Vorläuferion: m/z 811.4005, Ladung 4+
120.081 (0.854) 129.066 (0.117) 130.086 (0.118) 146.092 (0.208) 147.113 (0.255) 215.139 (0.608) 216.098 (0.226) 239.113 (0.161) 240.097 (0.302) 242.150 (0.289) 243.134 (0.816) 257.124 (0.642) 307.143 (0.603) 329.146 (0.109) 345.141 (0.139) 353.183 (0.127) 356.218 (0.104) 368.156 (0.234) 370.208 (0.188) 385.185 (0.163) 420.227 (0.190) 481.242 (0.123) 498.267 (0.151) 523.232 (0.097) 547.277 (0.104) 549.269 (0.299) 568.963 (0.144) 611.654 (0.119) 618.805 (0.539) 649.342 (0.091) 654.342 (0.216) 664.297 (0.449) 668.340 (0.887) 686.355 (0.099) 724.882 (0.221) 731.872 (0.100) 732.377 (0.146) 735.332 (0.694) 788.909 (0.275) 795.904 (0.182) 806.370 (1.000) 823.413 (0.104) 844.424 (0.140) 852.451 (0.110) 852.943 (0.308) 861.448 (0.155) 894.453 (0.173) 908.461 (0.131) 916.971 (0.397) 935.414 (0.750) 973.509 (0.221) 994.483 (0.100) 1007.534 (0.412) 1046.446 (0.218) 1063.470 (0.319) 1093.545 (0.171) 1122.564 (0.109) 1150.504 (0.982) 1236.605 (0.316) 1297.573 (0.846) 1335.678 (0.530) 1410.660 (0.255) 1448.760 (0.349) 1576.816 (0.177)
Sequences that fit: {"LELC(cam)AVHALN(deam)NVLQQQLFSQEAADEIC(cam)K": "75%", "LELC(cam)AVHALNN(deam)VLQQQLFSQEAADEIC(cam)K": "25%"}
Taxon: Homo sapiens
Neutral mass: 3241.573 Da
Ion assignments for the first candidate: 147.113 is y_1; 307.143 is y_2; 420.227 is y_3; 549.269 is y_4; 664.297 is y_5; 735.332 is y_6; 806.370 is y_7; 935.414 is y_8; 1063.470 is y_9; 1150.504 is y_10; 1297.573 is y_11; 1410.660 is y_12; 243.134 is b_2; 356.218 is b_3; 686.355 is b_6; 823.413 is b_7; 894.453 is b_8; 1007.534 is b_9; 1122.564 is b_10; 1236.605 is b_11; 618.805 is b_11^2; 1335.678 is b_12; 668.340 is b_12^2; 1448.760 is b_13; 724.882 is b_13^2; 1576.816 is b_14; 788.909 is b_14^2; 852.943 is b_15^2; 916.971 is b_16^2; 973.509 is b_17^2; 130.086 is y_1-NH3; 1046.446 is y_9-NH3; 523.232 is y_9-H2O^2; 844.424 is b_15-NH3^2; 908.461 is b_16-NH3^2; 215.139 is a_2; 216.098 is int. SQ; 242.150 is int. LQ; 257.124 is int. QQ; 329.146 is int. N(deam)NV; 345.141 is int. SQE; 370.208 is int. LQQ; 385.185 is int. QQQ; 498.267 is int. LQQQ; 120.081 is imm F

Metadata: The sample was obtained from Homo sapiens. Conditions of this sample: material: cell lysate affinity pull-down. The protein sample was treated with trypsin for digestion. The instrument in this experiment was Q Exactive Plus; ions were fragmented by HCD.